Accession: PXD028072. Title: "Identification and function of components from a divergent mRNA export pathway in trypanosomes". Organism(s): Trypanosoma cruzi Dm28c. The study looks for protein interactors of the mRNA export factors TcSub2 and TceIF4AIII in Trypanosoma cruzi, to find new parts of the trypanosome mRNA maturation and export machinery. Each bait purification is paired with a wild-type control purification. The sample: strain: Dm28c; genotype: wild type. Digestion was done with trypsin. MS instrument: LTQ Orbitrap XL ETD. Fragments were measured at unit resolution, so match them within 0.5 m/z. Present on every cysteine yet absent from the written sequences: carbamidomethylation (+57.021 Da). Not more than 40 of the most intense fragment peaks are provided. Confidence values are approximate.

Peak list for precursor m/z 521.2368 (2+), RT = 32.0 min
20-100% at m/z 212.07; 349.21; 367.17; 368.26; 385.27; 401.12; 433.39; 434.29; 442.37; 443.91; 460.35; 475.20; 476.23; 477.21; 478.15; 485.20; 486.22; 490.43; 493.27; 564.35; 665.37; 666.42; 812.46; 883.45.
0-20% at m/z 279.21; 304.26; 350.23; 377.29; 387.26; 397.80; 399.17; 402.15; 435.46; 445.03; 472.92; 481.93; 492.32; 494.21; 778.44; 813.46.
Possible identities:
#1 GTAFTMEER [almost certain]
Modifications: none; Elemental formula: C43H68N12O16S; Intensity explained: 40%; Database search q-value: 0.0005; From protein: Malic enzyme (TCDM_00813, V5DSI1); Species: Trypanosoma cruzi; Neutral mass: 1040.459 Da; Residues whose order the peaks leave open: G1-T2, E8-R9
Fragment assignments: 304.26 = y2+, 377.29 = b4+, 433.39 = y3+, 434.29 = y3+ 13C, 442.37 = y7++, 460.35 = b5-H2O+, 564.35 = y4+, 665.37 = y5+, 666.42 = y5+ 13C, 812.46 = y6+, 813.46 = y6+ 13C, 883.45 = y7+